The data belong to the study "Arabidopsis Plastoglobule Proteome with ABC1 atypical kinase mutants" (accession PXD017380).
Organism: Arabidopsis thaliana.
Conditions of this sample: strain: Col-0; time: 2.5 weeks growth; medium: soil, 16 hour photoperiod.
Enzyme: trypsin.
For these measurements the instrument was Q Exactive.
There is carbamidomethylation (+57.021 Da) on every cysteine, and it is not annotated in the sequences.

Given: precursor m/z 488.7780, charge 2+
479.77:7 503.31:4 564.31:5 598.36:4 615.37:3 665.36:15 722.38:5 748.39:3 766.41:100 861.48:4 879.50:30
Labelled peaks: 479.77 [p-H2O++]; 564.31 [y4]; 665.36 [y5]; 748.39 [y6-H2O]; 766.41 [y6]; 861.48 [y7-H2O]; 879.50 [y7]
Best match: PITTELFR
ID confidence: 0.95
PTMs: none
Precursor mass error: +2.6 ppm
Share of listed intensity explained: 91%
Cleavages seen: 4 of 7
Precursor neutral mass: 975.541 Da
Order not shown by the fragments: E5-R8